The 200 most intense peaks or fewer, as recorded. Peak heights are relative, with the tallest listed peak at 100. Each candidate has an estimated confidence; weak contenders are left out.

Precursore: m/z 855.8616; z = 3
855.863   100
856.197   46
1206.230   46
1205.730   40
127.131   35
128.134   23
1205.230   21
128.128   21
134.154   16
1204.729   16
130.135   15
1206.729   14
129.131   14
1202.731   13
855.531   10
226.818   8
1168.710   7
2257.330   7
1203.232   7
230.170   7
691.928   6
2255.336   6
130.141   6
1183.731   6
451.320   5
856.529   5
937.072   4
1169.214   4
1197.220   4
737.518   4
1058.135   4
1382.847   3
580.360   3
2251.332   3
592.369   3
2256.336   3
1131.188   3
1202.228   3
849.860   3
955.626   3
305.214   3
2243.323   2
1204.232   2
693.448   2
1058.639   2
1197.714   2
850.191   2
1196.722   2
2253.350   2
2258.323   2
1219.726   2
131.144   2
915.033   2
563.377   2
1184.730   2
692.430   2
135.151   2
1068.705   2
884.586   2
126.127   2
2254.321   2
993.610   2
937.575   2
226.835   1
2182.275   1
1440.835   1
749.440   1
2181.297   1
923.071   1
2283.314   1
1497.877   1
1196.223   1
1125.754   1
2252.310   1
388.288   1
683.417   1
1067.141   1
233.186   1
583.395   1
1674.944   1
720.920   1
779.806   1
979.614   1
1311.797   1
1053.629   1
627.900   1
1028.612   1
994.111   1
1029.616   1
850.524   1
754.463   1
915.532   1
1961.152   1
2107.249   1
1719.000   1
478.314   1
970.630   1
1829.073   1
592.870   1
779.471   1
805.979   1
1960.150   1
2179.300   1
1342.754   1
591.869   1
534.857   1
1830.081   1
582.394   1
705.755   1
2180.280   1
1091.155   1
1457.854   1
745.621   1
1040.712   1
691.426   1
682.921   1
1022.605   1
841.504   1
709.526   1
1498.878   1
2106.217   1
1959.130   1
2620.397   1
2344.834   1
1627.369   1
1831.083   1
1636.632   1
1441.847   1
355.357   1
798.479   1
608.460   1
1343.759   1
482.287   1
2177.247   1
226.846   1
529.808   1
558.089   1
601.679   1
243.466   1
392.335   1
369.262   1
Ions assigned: 126.127 reporter ion, 127.131 reporter ion, 128.128 reporter ion, 128.134 reporter ion, 129.131 reporter ion, 130.135 reporter ion, 130.141 reporter ion, 131.144 reporter ion, 134.154 reporter ion, 135.151 reporter ion, 305.214 whole tag, 369.262 b1²⁺, 451.320 y1, 478.314 b3²⁺, 534.857 b4²⁺, 563.377 y4²⁺, 580.360 y2, 592.369 b5²⁺, 592.870 b5²⁺ 13C, 627.900 y5²⁺, 682.921 y6-H2O²⁺, 683.417 y6-NH3²⁺, 691.928 y6²⁺, 692.430 y6²⁺ 13C, 693.448 y3, 709.526 a1, 720.920 b7²⁺, 737.518 b1, 749.440 y7²⁺, 805.979 y8²⁺, 841.504 y9²⁺, 849.860 precursor-H2O³⁺, 850.191 precursor-H2O³⁺ 13C, 850.524 precursor-H2O³⁺ 13C2, 855.863 precursor³⁺, 856.197 precursor³⁺ 13C, 856.529 precursor³⁺ 13C2, 884.586 b2, 915.033 y10²⁺, 915.532 y10²⁺ 13C, 937.072 b8²⁺, 937.575 b8²⁺ 13C, 955.626 b3, 993.610 b9²⁺, 994.111 b9²⁺ 13C, 1040.712 a4, 1058.135 b10²⁺, 1058.639 b10²⁺ 13C, 1068.705 b4, 1125.754 y4, 1183.731 b5, 1184.730 b5 13C, 1311.797 b6, 1382.847 y6, 1440.835 b7, 1441.847 b7 13C, 1497.877 y7, 1498.878 y7 13C, 1829.073 y10, 1830.081 y10 13C, 1831.083 y10 13C2
Candidate peptides:
1. (tmtpro)-K(tmtpro)FAIDQEK(tmtpro)LEK(tmtpro): 99%
Molecular formula: C93[13C]28H201N19[15N]8O31 | Residues whose order the peaks leave open: none

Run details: The proteins were cleaved with trypsin. The data come from Orbitrap Fusion Lumos.